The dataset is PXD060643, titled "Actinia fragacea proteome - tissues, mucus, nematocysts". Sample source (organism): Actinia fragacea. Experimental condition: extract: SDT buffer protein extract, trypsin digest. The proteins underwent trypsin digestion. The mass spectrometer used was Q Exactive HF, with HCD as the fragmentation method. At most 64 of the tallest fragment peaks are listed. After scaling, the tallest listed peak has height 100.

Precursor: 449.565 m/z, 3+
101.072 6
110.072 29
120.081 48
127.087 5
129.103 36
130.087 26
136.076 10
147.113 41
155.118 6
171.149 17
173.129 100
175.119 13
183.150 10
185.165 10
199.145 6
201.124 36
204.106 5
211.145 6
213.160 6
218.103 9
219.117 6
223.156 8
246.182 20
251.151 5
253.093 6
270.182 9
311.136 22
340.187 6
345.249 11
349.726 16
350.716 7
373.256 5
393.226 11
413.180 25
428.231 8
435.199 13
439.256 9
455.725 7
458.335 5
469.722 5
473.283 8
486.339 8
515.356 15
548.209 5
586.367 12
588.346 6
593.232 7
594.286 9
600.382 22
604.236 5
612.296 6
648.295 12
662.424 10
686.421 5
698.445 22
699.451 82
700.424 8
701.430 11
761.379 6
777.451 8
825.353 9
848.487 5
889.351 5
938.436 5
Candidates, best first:
1. M[Oxidation]VDHADFGLVVK (confidence 99%)
Molecular formula: C60H95N15O18S
Matched intensity: 44%
Backbone bonds with an ion: 8 of 11
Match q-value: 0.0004
Measured neutral mass: 1345.673 Da
Matched peaks:
110.072  imm(H)
120.081  imm(F)
129.103  y(1)-H2O
130.087  y(1)-NH3
147.113  y(1)
173.129  y(3)²⁺
219.117  a(2)
246.182  y(2)
270.182  int(GLV)
345.249  y(3)
428.231  precursor-CH4SO³⁺
435.199  b(4)-CH4SO
458.335  y(4)
515.356  y(5)
662.424  y(6)
777.451  y(7)
825.353  b(8)-CH4SO
848.487  y(8)
889.351  b(8)
938.436  b(9)-CH4SO